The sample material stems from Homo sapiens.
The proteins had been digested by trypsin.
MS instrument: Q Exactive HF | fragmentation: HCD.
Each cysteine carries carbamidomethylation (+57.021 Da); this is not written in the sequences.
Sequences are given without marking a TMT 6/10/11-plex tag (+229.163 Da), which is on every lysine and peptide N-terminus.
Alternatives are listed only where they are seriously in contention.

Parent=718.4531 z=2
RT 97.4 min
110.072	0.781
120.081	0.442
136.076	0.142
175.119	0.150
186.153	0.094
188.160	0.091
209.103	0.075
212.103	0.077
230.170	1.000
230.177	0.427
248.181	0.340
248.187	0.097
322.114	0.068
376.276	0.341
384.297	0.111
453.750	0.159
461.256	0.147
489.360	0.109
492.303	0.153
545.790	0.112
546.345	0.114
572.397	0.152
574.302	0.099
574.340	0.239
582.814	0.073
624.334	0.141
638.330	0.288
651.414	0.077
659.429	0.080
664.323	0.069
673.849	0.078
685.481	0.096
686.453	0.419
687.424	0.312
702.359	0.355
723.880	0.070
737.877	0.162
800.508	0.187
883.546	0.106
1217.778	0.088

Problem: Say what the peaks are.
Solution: 376.276 (y1), 489.360 (y2), 461.256 (b3), 574.340 (b4), 687.424 (b5), 800.508 (b6), 572.397 (y3-CH4SO), 685.481 (y4-CH4SO), 883.546 (b7-CH4SO), 546.345 (a4), 659.429 (a5), 686.453 (prec-CH4SO++), 230.170 (tag ion)

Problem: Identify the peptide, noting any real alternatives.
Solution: GSSLLLM[Oxidation]LK - 0.99

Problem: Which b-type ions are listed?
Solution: b3, b4, b5 and b6.

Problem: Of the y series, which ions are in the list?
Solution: y1 and y2.

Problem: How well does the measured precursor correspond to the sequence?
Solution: Calculation gives m/z 718.4516, hence an error of +2.1 ppm.

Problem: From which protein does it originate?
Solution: Leucyl-cystinyl aminopeptidase (LNPEP, Q9UIQ6), residues 552 to 560.